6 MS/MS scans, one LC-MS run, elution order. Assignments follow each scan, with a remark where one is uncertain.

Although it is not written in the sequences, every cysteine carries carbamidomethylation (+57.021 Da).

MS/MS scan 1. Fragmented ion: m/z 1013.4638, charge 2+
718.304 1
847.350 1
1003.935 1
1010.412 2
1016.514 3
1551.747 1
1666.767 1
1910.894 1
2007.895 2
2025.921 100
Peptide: N[Deamidated]MIDKDEYPQTAAIEMR
Certainty: probable, 90%
Source protein: Glutamate decarboxylase (Amuc_0372, B2UN99); Residues: 83-99; Neutral mass: 2024.913 Da
Peaks accounted for:
718.304 1 b6
847.350 1 b7
1003.935 1 ?
1010.412 2 b8
1016.514 3 y9
1551.747 1 y13
1666.767 1 y14
1910.894 1 y16
2007.895 2 ?
2025.921 100 p

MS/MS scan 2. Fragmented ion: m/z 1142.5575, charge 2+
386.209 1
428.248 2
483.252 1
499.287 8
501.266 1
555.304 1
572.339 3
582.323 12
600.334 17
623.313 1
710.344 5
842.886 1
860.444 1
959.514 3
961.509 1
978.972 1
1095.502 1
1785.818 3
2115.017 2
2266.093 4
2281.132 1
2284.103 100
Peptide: VAASGLTPYVTEN[Deamidated]GNVSFTEAR
Certainty: likely, 70%
Other candidates: VAASGLTPYVTENGN[Deamidated]VSFTEAR [unlikely, 15%]
Source protein: Flavin reductase like domain-containing protein (Amuc_0597, B2UPF7); Residues: 99-120; Neutral mass: 2283.100 Da
Peaks accounted for for the first candidate:
386.209 1 ?
428.248 2 ?
483.252 1 ?
499.287 8 b6
501.266 1 ?
555.304 1 ?
572.339 3 a7
582.323 12 b7-H2O
600.334 17 b7
623.313 1 y5
710.344 5 y6
842.886 1 y15++
860.444 1 b9
959.514 3 b10
961.509 1 ?
978.972 1 ?
1095.502 1 y10
1785.818 3 y16
2115.017 2 ?
2266.093 4 ?
2281.132 1 ?
2284.103 100 p

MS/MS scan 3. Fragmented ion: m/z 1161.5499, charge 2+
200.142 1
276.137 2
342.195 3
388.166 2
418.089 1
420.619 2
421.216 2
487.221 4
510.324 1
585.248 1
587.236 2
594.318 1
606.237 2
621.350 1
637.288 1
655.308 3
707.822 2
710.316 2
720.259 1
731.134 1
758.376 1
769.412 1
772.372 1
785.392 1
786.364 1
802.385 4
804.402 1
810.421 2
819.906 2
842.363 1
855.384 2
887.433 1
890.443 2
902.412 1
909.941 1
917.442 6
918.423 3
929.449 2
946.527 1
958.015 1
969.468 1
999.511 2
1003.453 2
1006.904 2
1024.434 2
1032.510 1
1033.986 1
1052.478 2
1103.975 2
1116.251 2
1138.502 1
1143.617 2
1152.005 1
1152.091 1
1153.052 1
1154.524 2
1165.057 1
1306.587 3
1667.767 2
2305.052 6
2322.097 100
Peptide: GW[Oxidation]QVPAFTLPANCQDTVVM[Oxidation]R
Certainty: possible, 40%
Neutral mass: 2321.085 Da
Peaks accounted for:
200.142 1 ?
276.137 2 ?
342.195 3 ?
388.166 2 b3
418.089 1 ?
420.619 2 ?
421.216 2 y3
487.221 4 b4
510.324 1 ?
585.248 1 ?
587.236 2 ?
594.318 1 ?
606.237 2 ?
621.350 1 y5
637.288 1 ?
655.308 3 b6
707.822 2 ?
710.316 2 ?
720.259 1 ?
731.134 1 ?
758.376 1 ?
769.412 1 ?
772.372 1 ?
785.392 1 ?
786.364 1 ?
802.385 4 b7
804.402 1 ?
810.421 2 ?
819.906 2 ?
842.363 1 ?
855.384 2 ?
887.433 1 ?
890.443 2 ?
902.412 1 ?
909.941 1 y16-NH3++
917.442 6 ?
918.423 3 ?
929.449 2 ?
946.527 1 ?
958.015 1 ?
969.468 1 ?
999.511 2 b9-NH3
1003.453 2 ?
1006.904 2 ?
1024.434 2 ?
1032.510 1 ?
1033.986 1 ?
1052.478 2 ?
1103.975 2 ?
1116.251 2 ?
1138.502 1 y9
1143.617 2 ?
1152.005 1 ?
1152.091 1 ?
1153.052 1 p-NH3++
1154.524 2 ?
1165.057 1 ?
1306.587 3 y11
1667.767 2 y14
2305.052 6 ?
2322.097 100 p

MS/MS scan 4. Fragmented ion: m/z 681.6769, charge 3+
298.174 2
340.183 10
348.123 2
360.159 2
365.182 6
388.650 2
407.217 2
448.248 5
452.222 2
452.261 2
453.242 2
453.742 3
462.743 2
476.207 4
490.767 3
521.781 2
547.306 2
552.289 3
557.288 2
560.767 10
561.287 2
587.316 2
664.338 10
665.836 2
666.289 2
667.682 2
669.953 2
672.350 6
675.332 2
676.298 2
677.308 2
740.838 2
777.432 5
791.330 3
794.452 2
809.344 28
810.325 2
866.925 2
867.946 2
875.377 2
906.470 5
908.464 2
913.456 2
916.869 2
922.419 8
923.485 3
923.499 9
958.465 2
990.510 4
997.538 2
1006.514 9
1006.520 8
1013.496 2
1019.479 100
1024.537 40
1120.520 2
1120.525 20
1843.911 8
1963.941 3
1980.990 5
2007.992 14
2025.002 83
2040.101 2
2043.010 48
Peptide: QALRPDLETPIEWEW[Dioxidation]K
Certainty: possible, 40%
Neutral mass: 2042.009 Da
Peaks accounted for:
298.174 2 ?
340.183 10 internal-PIE
348.123 2 ?
360.159 2 ?
365.182 6 y2
388.650 2 ?
407.217 2 ?
448.248 5 ?
452.222 2 ?
452.261 2 b4-NH3
453.242 2 b8-H2O++
453.742 3 b8-NH3++
462.743 2 ?
476.207 4 y3-H2O
490.767 3 ?
521.781 2 ?
547.306 2 ?
552.289 3 b10-H2O++
557.288 2 ?
560.767 10 y8++
561.287 2 ?
587.316 2 ?
664.338 10 b6-NH3
665.836 2 ?
666.289 2 ?
667.682 2 ?
669.953 2 ?
672.350 6 ?
675.332 2 ?
676.298 2 ?
677.308 2 ?
740.838 2 ?
777.432 5 b7-NH3
791.330 3 y5-H2O
794.452 2 b7
809.344 28 y5
810.325 2 ?
866.925 2 ?
867.946 2 ?
875.377 2 ?
906.470 5 b8-NH3
908.464 2 ?
913.456 2 y14-H2O++
916.869 2 ?
922.419 8 y6
923.485 3 ?
923.499 9 b8
958.465 2 ?
990.510 4 ?
997.538 2 ?
1006.514 9 ?
1006.520 8 b9-H2O
1013.496 2 ?
1019.479 100 y7
1024.537 40 b9
1120.520 2 ?
1120.525 20 y8
1843.911 8 y14
1963.941 3 ?
1980.990 5 ?
2007.992 14 ?
2025.002 83 ?
2040.101 2 ?
2043.010 48 p

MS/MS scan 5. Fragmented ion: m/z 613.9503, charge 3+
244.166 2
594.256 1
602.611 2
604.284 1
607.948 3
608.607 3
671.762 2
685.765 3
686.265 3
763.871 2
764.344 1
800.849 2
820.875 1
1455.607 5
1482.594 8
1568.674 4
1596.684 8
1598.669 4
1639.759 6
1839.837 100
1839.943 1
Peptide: not identified
Neutral mass: 1838.829 Da

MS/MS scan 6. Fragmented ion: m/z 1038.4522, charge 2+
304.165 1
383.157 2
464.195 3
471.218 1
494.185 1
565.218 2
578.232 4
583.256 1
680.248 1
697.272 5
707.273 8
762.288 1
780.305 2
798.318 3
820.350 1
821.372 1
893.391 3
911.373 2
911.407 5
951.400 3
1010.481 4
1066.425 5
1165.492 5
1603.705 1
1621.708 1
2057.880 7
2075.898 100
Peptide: LNGDAQ[Ammonia-loss]DTIVDMLENCER
Certainty: possible, 50%
Other candidates: LN[Ammonia-loss]GDAQDTIVDMLENCER [unlikely, 20%]
Neutral mass: 2074.890 Da
Peaks accounted for for the first candidate:
304.165 1 y2
383.157 2 b4-NH3
464.195 3 y3
471.218 1 b5
494.185 1 ?
565.218 2 b6-NH3
578.232 4 y4
583.256 1 y9++
680.248 1 b7-NH3
697.272 5 b7
707.273 8 y5
762.288 1 ?
780.305 2 b8-H2O
798.318 3 b8
820.350 1 y6
821.372 1 ?
893.391 3 b9-H2O
911.373 2 ?
911.407 5 b9
951.400 3 y7
1010.481 4 b10
1066.425 5 y8
1165.492 5 y9
1603.705 1 ?
1621.708 1 ?
2057.880 7 ?
2075.898 100 p

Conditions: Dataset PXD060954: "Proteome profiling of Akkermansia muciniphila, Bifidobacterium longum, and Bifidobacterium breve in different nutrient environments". The sample was sourced from Akkermansia muciniphila ATCC BAA-835. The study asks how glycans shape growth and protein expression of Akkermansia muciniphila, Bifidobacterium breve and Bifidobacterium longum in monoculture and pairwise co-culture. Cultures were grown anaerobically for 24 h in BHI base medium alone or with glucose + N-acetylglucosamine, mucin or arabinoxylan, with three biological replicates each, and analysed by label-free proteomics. Enzyme used for proteolysis: trypsin. What were the spectra measured on? timsTOF Pro.